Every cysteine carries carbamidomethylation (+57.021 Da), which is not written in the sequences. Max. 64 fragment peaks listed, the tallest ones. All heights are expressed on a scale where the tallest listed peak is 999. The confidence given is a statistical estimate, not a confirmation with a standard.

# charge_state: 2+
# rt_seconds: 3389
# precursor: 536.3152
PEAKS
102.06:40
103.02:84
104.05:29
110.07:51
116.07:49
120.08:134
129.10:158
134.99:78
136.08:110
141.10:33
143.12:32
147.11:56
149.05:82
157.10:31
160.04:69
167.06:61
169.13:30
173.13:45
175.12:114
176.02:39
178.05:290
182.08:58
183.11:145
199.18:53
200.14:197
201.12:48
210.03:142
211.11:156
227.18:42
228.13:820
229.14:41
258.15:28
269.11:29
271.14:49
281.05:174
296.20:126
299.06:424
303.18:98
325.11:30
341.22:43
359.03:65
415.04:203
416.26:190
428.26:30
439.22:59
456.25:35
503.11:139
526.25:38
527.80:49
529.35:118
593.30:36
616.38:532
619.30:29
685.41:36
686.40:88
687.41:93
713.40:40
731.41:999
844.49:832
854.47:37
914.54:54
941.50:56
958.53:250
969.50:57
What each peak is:
173.13	internal-SI-CO
175.12	y1
183.11	internal-SI-H2O
199.18	internal-II-CO
200.14	a2
201.12	internal-SI
211.11	b2-NH3
227.18	internal-II
228.13	b2
303.18	y2
341.22	b3
416.26	y3
439.22	b4-NH3
456.25	b4
526.25	b5-NH3
527.80	precursor-NH3^2
529.35	y4
616.38	y5
713.40	y6-H2O
731.41	y6
844.49	y7
941.50	y8-NH3
958.53	y8
Possible identities:
1. LNIDSIIQR (near certain, 99%)
Precursor error: +6.9 ppm | Backbone bonds with an ion: 8 of 8 | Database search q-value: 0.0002 | Protein: Serine/threonine-protein phosphatase PP1-gamma catalytic subunit (PPP1CC, P36873) | Location: 7-15 | Observed mass: 1070.616 Da

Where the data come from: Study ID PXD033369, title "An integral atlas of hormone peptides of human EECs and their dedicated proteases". Sample organism: Homo sapiens. Conditions of this sample: genotype: wild type. Proteins were cut into peptides with trypsin. The mass spectrometer used for acquisition was Orbitrap Exploris 480.